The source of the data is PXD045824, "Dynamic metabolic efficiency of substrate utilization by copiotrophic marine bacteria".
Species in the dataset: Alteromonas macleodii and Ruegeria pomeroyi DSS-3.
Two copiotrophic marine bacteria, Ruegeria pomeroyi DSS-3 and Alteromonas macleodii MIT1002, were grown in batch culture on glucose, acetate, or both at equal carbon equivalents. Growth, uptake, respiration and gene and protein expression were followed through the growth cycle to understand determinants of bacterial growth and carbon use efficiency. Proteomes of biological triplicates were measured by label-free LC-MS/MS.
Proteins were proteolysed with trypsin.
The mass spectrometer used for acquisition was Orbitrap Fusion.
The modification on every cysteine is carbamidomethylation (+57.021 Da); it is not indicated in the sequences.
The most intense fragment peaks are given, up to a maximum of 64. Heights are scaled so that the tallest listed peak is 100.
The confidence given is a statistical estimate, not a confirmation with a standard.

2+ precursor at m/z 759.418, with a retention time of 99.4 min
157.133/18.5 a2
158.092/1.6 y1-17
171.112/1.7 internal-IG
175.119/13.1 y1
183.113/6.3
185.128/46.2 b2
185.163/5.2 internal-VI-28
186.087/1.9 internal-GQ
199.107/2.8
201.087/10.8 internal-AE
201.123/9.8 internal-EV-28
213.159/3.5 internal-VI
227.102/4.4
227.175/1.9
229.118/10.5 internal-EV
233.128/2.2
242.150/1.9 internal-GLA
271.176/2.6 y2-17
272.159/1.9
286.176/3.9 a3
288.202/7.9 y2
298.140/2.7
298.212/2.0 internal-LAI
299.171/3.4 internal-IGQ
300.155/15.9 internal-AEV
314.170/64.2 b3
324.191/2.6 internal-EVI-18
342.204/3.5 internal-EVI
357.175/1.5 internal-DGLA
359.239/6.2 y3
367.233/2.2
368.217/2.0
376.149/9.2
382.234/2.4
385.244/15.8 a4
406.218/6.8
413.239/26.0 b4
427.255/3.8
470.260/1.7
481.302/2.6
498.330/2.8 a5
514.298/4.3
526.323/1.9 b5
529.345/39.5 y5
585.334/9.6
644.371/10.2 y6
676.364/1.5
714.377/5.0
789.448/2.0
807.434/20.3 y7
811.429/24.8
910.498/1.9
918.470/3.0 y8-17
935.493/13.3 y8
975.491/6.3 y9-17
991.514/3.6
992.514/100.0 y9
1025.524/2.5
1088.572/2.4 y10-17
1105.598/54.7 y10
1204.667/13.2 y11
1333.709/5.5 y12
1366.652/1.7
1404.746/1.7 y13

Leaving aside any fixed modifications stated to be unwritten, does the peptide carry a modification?
Modifications to report: none.

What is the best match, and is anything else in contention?
* LAEVIGQYDGLAIR: firm
Further peaks fit a co-eluting peptide: IKEFTGISDPYDVPEAPELR, 3+, precursor 759.38. Ions: y4 514.298, y5 585.334, b6 676.364, y6 714.377, b7 789.448, y7 811.429, y8 910.498, b9 991.514, y9 1025.524, b12 1366.652